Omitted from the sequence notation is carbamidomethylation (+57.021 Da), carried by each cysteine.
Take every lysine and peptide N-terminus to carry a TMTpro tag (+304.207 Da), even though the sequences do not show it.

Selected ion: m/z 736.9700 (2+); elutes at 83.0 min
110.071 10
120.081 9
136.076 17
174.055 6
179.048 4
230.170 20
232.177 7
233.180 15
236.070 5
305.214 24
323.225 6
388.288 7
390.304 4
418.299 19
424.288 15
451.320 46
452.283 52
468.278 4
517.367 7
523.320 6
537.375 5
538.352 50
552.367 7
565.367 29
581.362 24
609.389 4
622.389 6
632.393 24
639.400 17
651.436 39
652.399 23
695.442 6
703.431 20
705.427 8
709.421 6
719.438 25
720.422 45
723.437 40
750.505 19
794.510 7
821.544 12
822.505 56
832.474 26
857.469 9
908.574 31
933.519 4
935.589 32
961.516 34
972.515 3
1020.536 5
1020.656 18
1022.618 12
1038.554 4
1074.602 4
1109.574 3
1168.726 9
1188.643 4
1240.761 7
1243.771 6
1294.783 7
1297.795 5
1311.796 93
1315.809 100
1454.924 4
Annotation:
m/z 120.081: imm. F
m/z 305.214: cleaved tag
m/z 424.288: a1
m/z 451.320: y1
m/z 452.283: b1
m/z 537.375: a2
m/z 538.352: y2
m/z 565.367: b2
m/z 651.436: y3
m/z 652.399: b3
m/z 695.442: a4
m/z 705.427: b4-18
m/z 723.437: b4
m/z 750.505: y4
m/z 794.510: a5
m/z 821.544: y5
m/z 822.505: b5
m/z 908.574: y6
m/z 935.589: b6
m/z 1022.618: b7
Top candidate: FISAVLSK
Certainty: 0.99
Elemental formula: C57[13C]14H119N11[15N]4O17; Monoisotopic mass: 1471.9259 Da; Mass error: -0.3 ppm; Share of listed intensity explained: 44%; Cleavages seen: 7 of 7; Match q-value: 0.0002; Protein match: NACHT and WD repeat domain containing 2 (Nwd2, A0A0G2JZT1); Residues: 1246-1253; Taxon: Rattus norvegicus; Measured neutral mass: 1471.925 Da

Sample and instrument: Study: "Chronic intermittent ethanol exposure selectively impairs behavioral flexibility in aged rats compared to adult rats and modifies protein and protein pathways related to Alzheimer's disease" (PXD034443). Sample: Rattus norvegicus. Conditions of this sample: material: hippocampus; time: aged (70 weeks old at start); tmt mix: ethanol gavage and water gavage rats; fraction: 4. The protein sample was treated with trypsin for digestion. Instrument of acquisition: Q Exactive HF.